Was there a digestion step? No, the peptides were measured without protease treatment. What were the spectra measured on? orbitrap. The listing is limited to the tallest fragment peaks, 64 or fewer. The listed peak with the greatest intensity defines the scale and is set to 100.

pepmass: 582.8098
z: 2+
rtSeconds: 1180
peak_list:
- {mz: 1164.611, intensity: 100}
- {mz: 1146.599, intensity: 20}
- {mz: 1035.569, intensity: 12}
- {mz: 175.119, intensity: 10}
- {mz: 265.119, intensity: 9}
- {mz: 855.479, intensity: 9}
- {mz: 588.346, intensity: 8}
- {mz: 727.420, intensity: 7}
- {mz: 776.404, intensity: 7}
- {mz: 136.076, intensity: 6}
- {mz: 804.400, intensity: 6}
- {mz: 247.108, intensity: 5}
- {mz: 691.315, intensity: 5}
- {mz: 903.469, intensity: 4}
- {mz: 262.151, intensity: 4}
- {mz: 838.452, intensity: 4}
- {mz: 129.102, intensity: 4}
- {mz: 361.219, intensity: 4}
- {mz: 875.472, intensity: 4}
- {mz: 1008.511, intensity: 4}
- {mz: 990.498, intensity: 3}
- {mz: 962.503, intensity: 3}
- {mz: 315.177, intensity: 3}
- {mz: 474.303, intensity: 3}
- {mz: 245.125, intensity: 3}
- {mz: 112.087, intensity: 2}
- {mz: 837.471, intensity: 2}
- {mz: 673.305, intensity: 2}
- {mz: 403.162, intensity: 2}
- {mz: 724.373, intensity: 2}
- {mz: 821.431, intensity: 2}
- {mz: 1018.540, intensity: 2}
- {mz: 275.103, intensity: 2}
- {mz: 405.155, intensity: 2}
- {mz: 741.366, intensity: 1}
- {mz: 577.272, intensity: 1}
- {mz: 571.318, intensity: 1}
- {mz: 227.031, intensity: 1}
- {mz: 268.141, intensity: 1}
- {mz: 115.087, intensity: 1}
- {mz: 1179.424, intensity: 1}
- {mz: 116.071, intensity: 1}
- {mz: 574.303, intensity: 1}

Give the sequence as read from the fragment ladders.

The precursor, m/z 582.8098 with charge state 2+, has neutral mass 1163.605 Da.

The y series goes from the C-terminus, and its starting value is water plus a proton (19.018):
y1 175.119: +156.101 = R
y2 262.151: +87.032 = S
y3 361.219: +99.068 = V
y4 474.303: +113.084 = L/I
y5 588.346: +114.043 = N
y ion 1035.569: +447.223 = a gap of unknown composition
From the final y ion to the full peptide (MH+): 129.04 = E

Starting from a proton (1.007), the b series reads from the N-terminus:
b ion 577.272: +576.265 = a gap of unknown composition
b ion 691.315: +114.043 = N
b ion 804.400: +113.085 = L/I
b ion 903.469: +99.069 = V
b ion 990.498: +87.029 = S
Gap from the last b ion to MH+ - H2O: 156.10 = R

So far the sequence reads E(447.223 Da)NLVSR, with masses in place of the unread parts. L = Leu or Ile.

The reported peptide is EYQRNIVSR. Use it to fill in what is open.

- YQR: calculated 447.223, observed 447.223
Peptide mass: 1163.605 Da (calculated).

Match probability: 99%
Annotated peaks:
  175.119 y1
  262.151 y2
  361.219 y3
  474.303 y4
  588.346 y5
  1035.569 y8
  577.272 b4
  691.315 b5
  804.400 b6
  903.469 b7
  990.498 b8
  245.125 y2-NH3
  571.318 y5-NH3
  727.420 y6-NH3
  855.479 y7-NH3
  1018.540 y8-NH3
  275.103 b2-H2O
  403.162 b3-H2O
  673.305 b5-H2O
  265.119 a2
  776.404 a6
  875.472 a7
  962.503 a8
  1164.611 prec
  112.087 Imm-R-NH3
  136.076 Imm-Y